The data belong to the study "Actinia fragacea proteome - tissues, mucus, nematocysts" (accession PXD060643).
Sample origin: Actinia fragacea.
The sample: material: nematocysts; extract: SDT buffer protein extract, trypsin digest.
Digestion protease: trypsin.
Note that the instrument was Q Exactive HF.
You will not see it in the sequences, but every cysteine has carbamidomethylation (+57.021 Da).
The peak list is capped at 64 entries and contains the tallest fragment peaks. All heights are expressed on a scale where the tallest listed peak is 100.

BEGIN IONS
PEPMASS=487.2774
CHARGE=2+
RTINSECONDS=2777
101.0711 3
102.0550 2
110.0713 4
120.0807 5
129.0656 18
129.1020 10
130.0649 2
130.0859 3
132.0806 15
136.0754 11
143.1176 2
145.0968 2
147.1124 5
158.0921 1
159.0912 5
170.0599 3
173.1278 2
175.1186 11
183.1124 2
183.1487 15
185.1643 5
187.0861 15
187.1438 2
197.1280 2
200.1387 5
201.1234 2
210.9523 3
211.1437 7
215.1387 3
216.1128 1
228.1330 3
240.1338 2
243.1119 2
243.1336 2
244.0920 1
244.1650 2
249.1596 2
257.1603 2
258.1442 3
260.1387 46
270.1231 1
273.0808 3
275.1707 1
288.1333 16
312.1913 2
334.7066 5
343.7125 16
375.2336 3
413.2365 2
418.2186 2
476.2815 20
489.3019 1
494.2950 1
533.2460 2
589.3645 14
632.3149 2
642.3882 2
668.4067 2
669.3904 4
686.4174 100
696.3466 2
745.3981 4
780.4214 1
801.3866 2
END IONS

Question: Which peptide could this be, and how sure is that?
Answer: TWPLTTVR
Match confidence: 99%

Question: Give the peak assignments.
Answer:
y1 175.1186
y3 375.2336
y4 476.2815
y5 589.3645
y6 686.4174
y6²⁺ 343.7125
b2 288.1333
y1-NH3 158.0921
y2-NH3 257.1603
y6-H2O 668.4067
y6-NH3 669.3904
y6-H2O²⁺ 334.7066
b2-H2O 270.1231
a2 260.1387
internal-TV-CO 173.1278
internal-TV-H2O 183.1124
internal-PL-CO 183.1487
internal-LT-CO 187.1438
internal-LT-H2O 197.1280
internal-TV 201.1234
internal-PL 211.1437
internal-LT 215.1387
internal-PLT 312.1913
internal-PLTT 413.2365
imm W 159.0912

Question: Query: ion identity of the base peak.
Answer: m/z 686.4174 = y6; the last 6 residues (PLTTVR), charge 1+.

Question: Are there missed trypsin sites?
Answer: None were missed.

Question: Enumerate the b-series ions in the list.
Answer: b2.